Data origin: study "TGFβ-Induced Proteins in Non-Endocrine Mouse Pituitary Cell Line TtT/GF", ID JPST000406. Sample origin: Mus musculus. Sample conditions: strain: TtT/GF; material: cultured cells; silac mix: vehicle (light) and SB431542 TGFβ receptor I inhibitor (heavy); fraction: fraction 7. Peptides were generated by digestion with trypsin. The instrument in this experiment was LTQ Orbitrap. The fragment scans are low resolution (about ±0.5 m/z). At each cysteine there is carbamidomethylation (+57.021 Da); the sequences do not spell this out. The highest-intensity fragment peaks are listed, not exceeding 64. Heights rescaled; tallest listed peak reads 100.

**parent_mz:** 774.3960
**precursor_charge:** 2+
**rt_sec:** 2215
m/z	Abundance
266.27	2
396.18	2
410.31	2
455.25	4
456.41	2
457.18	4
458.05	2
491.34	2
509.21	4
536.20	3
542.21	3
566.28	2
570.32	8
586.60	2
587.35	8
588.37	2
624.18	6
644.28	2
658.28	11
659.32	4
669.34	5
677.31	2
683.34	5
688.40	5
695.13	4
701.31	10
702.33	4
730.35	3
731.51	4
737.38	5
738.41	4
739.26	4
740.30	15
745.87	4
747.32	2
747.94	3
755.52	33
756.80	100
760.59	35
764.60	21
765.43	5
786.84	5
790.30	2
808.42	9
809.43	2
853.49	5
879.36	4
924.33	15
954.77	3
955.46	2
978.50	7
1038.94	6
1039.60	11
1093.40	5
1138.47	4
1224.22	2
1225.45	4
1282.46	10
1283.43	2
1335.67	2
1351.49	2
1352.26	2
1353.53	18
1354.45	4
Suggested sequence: GHAGSVDAIAVDSSGAK(+6.02) (99%)
Molecular formula: C57[13C]6H104N20O25 | Calculated monoisotopic mass: 1546.7683 Da | Explained intensity: 35% | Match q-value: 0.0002 | Source protein: Ribosome biogenesis protein WDR12 (Wdr12, Q9JJA4) | Protein positions: 187-203 | Protein's organism: Mus musculus | Observed mass: 1546.777 Da | Order not shown by the fragments: S13-K17
Labelled peaks: b3 266.27, b5 410.31, y5 455.25, b6-H2O 491.34, b6 509.21, y6 570.32, b7 624.18, y7 669.34, b8 695.13, y8 740.30, y16^2+ 745.87, b9-H2O 790.30, b9 808.42, b9 13C 809.43, y9 853.49, b10 879.36, y10 924.33, b11 978.50, y11 1039.60, b12 1093.40, y12 1138.47, y13 1225.45, y14 1282.46, y14 13C 1283.43, y15-H2O 1335.67, y15 1353.53, y15 13C 1354.45